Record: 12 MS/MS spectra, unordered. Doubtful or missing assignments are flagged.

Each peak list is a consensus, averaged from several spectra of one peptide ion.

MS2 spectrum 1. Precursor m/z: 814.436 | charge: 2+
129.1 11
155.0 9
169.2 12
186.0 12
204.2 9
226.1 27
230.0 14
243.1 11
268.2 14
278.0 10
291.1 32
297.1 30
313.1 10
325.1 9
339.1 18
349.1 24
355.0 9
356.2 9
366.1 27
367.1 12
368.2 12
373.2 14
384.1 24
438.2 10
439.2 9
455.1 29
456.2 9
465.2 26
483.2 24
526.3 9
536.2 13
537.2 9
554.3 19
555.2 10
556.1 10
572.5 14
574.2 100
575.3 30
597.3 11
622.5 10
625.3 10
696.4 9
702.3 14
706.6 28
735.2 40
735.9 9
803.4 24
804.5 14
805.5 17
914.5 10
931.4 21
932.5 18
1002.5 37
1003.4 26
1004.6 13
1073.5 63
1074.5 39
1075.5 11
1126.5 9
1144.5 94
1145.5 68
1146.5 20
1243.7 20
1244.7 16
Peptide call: SAGPAVAAAQ(deam)TKPSVSGK (firm, 99%)
Monoisotopic mass: 1626.8577 Da | Bond coverage: 12 of 17
Annotated peaks:
- y2 +GK, 204.2
- y3 +S, 291.1
- y6 +PSV, 574.2
- y7 +K, 702.3
- y8 +T, 803.4
- y9 +Q(deam), 932.5
- y10 +A, 1003.4
- y11 +A, 1074.5
- y12 +A, 1145.5
- y16^2+, 735.2
- b4, 313.1
- b5 +A, 384.1
- b6 +V, 483.2
- b7 +A, 554.3
- b8 +A, 625.3
- b9 +A, 696.4
- y1-18, 129.1
- y2-18, 186.0
- y4-17, 373.2
- b5-18, 366.1
- b6-18, 465.2
- b7-18, 536.2
- a5, 356.2
- a6, 455.1
- a7, 526.3
- a8, 597.3
- prec-18^2+, 805.5
- b7 iso1, 555.2
- y6 iso1, 575.3
- y8 iso1, 804.5
- y10 iso1, 1004.6
- y11 iso1, 1075.5
- y12 iso1, 1146.5

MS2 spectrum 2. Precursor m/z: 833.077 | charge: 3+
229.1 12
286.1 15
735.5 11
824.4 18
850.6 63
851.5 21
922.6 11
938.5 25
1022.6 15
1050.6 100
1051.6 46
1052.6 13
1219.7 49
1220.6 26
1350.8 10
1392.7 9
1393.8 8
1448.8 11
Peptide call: SVEGPHC(cam)GLIPMGGPSATTTTTGLR (good, 90%)
Monoisotopic mass: 2496.2101 Da | Bond coverage: 6 of 24
Annotated peaks:
- y8, 850.6
- y13, 1219.7
- y14 +M, 1350.8
- b8, 824.4
- b10 +LI, 1050.6
- b14, 1392.7
- a10, 1022.6
- y8 iso1, 851.5
- b10 iso1, 1051.6
- y13 iso1, 1220.6
- b14 iso1, 1393.8

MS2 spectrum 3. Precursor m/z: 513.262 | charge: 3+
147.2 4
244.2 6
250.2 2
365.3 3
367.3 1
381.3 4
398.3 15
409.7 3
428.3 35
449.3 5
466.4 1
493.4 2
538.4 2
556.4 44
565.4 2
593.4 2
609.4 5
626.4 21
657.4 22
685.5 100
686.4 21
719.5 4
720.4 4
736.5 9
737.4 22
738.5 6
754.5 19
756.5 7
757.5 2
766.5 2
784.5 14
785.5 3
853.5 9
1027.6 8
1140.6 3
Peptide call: RGVDAGEVQDLHNK (firm, 99%)
Monoisotopic mass: 1536.7645 Da | Bond coverage: 8 of 13
Annotated peaks:
- y1 +K, 147.2
- y3 +HN, 398.3
- y5 +DL, 626.4
- y6 +Q, 754.5
- y7 +V, 853.5
- b4, 428.3
- b6 +AG, 556.4
- b7 +E, 685.5
- b8 +V, 784.5
- b10 +QD, 1027.6
- b11 +L, 1140.6
- y2-17, 244.2
- y3-17, 381.3
- y4-18, 493.4
- y5-17, 609.4
- y6-18, 736.5
- y6-17, 737.4
- a7, 657.4
- a8, 756.5
- b7 iso1, 686.4
- y6-17 iso1, 738.5
- b8 iso1, 785.5

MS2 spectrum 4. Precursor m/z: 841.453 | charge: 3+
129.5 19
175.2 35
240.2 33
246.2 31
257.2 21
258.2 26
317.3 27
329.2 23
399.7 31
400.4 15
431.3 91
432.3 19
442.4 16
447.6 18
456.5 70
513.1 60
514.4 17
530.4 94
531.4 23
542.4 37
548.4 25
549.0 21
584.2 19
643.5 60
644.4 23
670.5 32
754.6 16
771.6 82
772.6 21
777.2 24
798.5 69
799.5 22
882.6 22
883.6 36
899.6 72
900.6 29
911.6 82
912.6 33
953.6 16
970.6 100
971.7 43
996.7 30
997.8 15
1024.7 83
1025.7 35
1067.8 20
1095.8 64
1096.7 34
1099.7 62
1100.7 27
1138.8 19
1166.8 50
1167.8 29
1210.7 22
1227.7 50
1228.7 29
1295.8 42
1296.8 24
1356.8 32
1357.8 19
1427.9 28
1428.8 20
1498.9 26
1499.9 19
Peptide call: RQSGIQQLLAAEQEAQQIVNAAR (firm, 99%)
Monoisotopic mass: 2521.3361 Da | Bond coverage: 18 of 22
Annotated peaks:
- y1 +R, 175.2
- y2 +A, 246.2
- y3 +A, 317.3
- y4 +N, 431.3
- y5 +V, 530.4
- y6 +I, 643.5
- y7 +Q, 771.6
- y8 +Q, 899.6
- y9 +A, 970.6
- y10 +E, 1099.7
- y11 +Q, 1227.7
- y12 +E, 1356.8
- y13 +A, 1427.9
- y14 +A, 1498.9
- b5, 542.4
- b6 +Q, 670.5
- b7 +Q, 798.5
- b7^2+, 399.7
- b8 +L, 911.6
- b8^2+, 456.5
- b9 +L, 1024.7
- b9^2+, 513.1
- b10 +A, 1095.8
- b10^2+, 548.4
- b11 +A, 1166.8
- b11^2+, 584.2
- b12 +E, 1295.8
- b14^2+ +QE, 777.2
- y7-17, 754.6
- y8-17, 882.6
- y9-17, 953.6
- y11-17, 1210.7
- a2, 257.2
- a5, 514.4
- a9, 996.7
- y4 iso1, 432.3
- y5 iso1, 531.4
- y6 iso1, 644.4
- y7 iso1, 772.6
- b7 iso1, 799.5
- y8 iso1, 900.6
- b8 iso1, 912.6
- y9 iso1, 971.7
- b9 iso1, 1025.7
- b10 iso1, 1096.7
- y10 iso1, 1100.7
- b11 iso1, 1167.8
- y11 iso1, 1228.7
- b12 iso1, 1296.8
- y12 iso1, 1357.8
- y13 iso1, 1428.8
- y14 iso1, 1499.9

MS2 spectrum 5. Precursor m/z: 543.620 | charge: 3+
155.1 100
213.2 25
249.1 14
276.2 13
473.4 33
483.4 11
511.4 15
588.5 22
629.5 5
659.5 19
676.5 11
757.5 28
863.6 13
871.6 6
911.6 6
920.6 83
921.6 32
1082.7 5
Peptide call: VMLEHVGGFADGVAVK (good, 90%)
Monoisotopic mass: 1627.8392 Da | Bond coverage: 4 of 15
Annotated peaks:
- y6, 588.5
- y7 +A, 659.5
- y9 +GF, 863.6
- y10 +G, 920.6
- b2-18, 213.2
- y5 or b4, 473.4
- y10 iso1, 921.6

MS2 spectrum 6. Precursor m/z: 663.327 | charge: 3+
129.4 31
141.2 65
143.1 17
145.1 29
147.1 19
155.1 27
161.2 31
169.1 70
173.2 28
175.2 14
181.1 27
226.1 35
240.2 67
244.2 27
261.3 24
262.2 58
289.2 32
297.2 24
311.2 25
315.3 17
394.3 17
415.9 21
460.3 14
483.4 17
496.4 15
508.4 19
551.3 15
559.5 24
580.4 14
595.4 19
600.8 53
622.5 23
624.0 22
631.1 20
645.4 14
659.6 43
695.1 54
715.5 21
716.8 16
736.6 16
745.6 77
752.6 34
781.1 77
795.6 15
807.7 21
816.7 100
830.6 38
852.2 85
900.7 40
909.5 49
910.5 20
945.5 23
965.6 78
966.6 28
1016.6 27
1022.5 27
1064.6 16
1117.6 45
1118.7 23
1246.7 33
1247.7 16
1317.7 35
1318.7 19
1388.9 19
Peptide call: TSPAAATAAETADDRVAQNK (firm, 99%)
Monoisotopic mass: 1986.9607 Da | Bond coverage: 16 of 19
Annotated peaks:
- y1 +K, 147.1
- y2 +N, 261.3
- y4 +AQ, 460.3
- y6 +RV, 715.5
- y7 +D, 830.6
- y7^2+, 415.9
- y8 +D, 945.5
- y9 +A, 1016.6
- y10 +T, 1117.6
- y11 +E, 1246.7
- y11^2+, 624.0
- y12 +A, 1317.7
- y12^2+, 659.6
- y13 +A, 1388.9
- y13^2+, 695.1
- y14^2+ +T, 745.6
- y15^2+ +A, 781.1
- y16^2+ +A, 816.7
- y17^2+ +A, 852.2
- y18^2+ +P, 900.7
- y18^3+, 600.8
- y2-17, 244.2
- y14-18^2+, 736.6
- a2, 161.2
- y10^2+ or y5, 559.5
- y10 iso1, 1118.7
- y11 iso1, 1247.7
- y12 iso1, 1318.7

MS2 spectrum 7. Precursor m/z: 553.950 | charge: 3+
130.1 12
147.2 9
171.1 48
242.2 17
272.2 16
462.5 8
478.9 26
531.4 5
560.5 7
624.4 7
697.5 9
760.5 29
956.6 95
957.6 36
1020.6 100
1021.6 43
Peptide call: VAAELGVPYVAM(ox)HMR (tentative, 60%) or VAAELGVPYVAMHM(ox)R (speculative, 30%)
Annotated peaks, taking the likeliest candidate:
- y6, 760.5
- y7^2+ +Y, 462.5
- y8 +P, 1020.6
- y9^2+ +V, 560.5
- b2 +VA, 171.1
- b3 +A, 242.2
- y8 iso1, 1021.6

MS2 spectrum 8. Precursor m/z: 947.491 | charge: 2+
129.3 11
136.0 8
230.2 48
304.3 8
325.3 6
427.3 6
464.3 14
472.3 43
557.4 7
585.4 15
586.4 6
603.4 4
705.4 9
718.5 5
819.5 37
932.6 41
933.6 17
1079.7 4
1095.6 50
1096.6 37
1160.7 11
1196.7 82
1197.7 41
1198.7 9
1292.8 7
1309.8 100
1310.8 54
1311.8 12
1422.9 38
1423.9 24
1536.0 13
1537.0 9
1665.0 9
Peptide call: TQELILTYINQLC(cam)ER (firm, 99%)
Monoisotopic mass: 1892.9666 Da | Bond coverage: 11 of 14
Annotated peaks:
- y2 +ER, 304.3
- y3 +C(cam), 464.3
- y5 +QL, 705.4
- y6 +N, 819.5
- y7 +I, 932.6
- y8 +Y, 1095.6
- y9 +T, 1196.7
- y10 +L, 1309.8
- y11 +I, 1422.9
- y12 +L, 1536.0
- y13 +E, 1665.0
- b2 +TQ, 230.2
- b4 +EL, 472.3
- b5 +I, 585.4
- y10-17, 1292.8
- a5, 557.4
- imm(Y), 136.0
- b5 iso1, 586.4
- y7 iso1, 933.6
- y8 iso1, 1096.6
- y9 iso1, 1197.7
- y10 iso1, 1310.8
- y11 iso1, 1423.9
- y12 iso1, 1537.0

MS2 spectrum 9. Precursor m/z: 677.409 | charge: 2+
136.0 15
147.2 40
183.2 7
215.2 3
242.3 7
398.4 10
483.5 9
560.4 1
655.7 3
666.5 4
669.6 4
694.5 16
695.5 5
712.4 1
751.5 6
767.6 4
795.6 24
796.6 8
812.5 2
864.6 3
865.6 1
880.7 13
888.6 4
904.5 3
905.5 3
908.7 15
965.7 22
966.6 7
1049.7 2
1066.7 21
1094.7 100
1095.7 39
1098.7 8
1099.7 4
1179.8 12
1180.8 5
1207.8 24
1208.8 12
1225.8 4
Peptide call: RVPIEVTIGELK (firm, 99%)
Monoisotopic mass: 1352.8028 Da | Bond coverage: 8 of 11
Annotated peaks:
- y1 +K, 147.2
- y8, 888.6
- y10 +PI, 1098.7
- b6, 694.5
- b7 +T, 795.6
- b7^2+, 398.4
- b8 +I, 908.7
- b9 +G, 965.7
- b9^2+, 483.5
- b10 +E, 1094.7
- b11 +L, 1207.8
- y2-18, 242.3
- a6, 666.5
- a7, 767.6
- a8, 880.7
- a10, 1066.7
- y11-18 or a11, 1179.8
- b6 iso1, 695.5
- b7 iso1, 796.6
- b9 iso1, 966.6
- b10 iso1, 1095.7
- y10 iso1, 1099.7
- b11 iso1, 1208.8

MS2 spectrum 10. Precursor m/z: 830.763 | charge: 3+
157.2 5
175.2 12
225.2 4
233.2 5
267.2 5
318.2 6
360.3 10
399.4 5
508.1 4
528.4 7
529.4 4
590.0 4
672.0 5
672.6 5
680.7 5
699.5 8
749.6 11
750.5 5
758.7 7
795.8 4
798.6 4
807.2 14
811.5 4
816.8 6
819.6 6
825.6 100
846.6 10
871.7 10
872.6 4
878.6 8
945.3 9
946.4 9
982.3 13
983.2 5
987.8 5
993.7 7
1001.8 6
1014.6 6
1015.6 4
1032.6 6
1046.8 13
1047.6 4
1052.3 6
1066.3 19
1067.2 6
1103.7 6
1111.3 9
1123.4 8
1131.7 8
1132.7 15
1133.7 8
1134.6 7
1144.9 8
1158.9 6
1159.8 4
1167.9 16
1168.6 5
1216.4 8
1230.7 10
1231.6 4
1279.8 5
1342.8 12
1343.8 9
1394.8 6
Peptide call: RIEEGNFVSVPLRDEFLENAR (firm, 99%)
Monoisotopic mass: 2489.2663 Da | Bond coverage: 16 of 20
Annotated peaks:
- y1 +R, 175.2
- y3 +NA, 360.3
- y7, 878.6
- y8 +D, 993.7
- y11^2+ +PLR, 680.7
- y17^2+, 982.3
- y18^2+ +E, 1046.8
- y19^2+ +E, 1111.3
- y20^2+ +I, 1167.9
- b3 +RIE, 399.4
- b4 +E, 528.4
- b6 +GN, 699.5
- b7 +F, 846.6
- b9 +VS, 1032.6
- b10 +V, 1131.7
- b14^2+, 807.2
- b15^2+ +E, 871.7
- b16^2+ +F, 945.3
- b17^2+ +L, 1001.8
- b18^2+ +E, 1066.3
- b19^2+ +N, 1123.4
- y1-18, 157.2
- y9-17, 1132.7
- y11-17, 1342.8
- b9-18, 1014.6
- y6 or b13^2+, 749.6
- y9-17 iso1, 1133.7
- y11-17 iso1, 1343.8

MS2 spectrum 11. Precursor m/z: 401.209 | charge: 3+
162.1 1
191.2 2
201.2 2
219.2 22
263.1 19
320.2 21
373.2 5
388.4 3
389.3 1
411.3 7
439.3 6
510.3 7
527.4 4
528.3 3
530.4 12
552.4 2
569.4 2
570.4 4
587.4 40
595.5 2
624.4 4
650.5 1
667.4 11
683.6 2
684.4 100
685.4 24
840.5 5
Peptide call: VFDGVPGFHAR (good, 90%)
Monoisotopic mass: 1200.6040 Da | Bond coverage: 4 of 10
Annotated peaks:
- y4, 530.4
- y5 +G, 587.4
- y6 +P, 684.4
- y8 +GV, 840.5
- y5-17, 570.4
- y6-17, 667.4
- a2, 219.2
- y6 iso1, 685.4

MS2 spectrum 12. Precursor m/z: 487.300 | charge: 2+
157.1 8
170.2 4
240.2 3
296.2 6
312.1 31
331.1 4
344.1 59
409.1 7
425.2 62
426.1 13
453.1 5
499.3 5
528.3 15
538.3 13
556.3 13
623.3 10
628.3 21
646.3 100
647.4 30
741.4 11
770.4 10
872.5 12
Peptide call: TLLETVIGK (good, 90%)
Monoisotopic mass: 972.5855 Da | Bond coverage: 3 of 8
Annotated peaks:
- y6, 646.3
- y8 +LL, 872.5
- b7, 770.4
- y5-18, 499.3
- y6-18, 628.3
- y7-18, 741.4
- y6 iso1, 647.4

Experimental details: Origin (species): Zea mays. Fragmentation was done with HCD. The fragment scans are low resolution (about ±0.5 m/z).